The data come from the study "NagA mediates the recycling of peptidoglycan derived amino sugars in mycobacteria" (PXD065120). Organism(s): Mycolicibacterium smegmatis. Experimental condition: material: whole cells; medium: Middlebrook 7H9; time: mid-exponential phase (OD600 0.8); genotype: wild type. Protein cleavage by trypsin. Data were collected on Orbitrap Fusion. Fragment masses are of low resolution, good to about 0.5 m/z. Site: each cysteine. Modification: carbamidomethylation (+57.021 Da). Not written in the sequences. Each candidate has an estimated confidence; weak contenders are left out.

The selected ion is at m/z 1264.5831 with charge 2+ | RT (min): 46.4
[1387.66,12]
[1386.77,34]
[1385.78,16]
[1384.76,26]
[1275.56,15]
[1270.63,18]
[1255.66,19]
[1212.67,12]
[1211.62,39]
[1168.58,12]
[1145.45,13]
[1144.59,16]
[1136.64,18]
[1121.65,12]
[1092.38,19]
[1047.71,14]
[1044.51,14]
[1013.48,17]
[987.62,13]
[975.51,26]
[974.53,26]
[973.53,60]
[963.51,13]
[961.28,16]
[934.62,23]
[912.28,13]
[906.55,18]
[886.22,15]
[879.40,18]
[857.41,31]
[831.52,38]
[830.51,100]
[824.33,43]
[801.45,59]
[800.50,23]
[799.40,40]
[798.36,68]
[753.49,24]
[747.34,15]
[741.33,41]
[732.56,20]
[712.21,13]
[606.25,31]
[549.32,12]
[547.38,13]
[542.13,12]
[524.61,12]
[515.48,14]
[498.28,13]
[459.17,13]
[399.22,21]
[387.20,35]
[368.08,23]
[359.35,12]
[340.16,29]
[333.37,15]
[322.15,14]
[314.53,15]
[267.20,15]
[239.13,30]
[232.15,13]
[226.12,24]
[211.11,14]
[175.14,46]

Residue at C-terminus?
It is arginine (R).

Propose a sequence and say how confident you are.
THTHEFAYGATTPTTGNPWAPDR
Match confidence: 99%
Lower-ranked matches: none

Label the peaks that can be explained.
y1 +R = 175.14, y3 +PD = 387.20, y6 +PWA = 741.33, y9 +TGN = 1013.48, y11 +PT = 1211.62, b2 +TH = 239.13, b3 +T = 340.16, b5 +HE = 606.25, b7 +FA = 824.33, b9 +YG = 1044.51, b3-H2O = 322.15, b4-H2O = 459.17, a2 = 211.11, precursor-H2O++ = 1255.66, y11 M+1 = 1212.67

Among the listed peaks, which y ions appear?
y1, y3, y6, y9 and y11.

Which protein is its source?
Amidase (amiD, I7FF89), residues 122 to 144.

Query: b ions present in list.
b2, b3, b5, b7 and b9.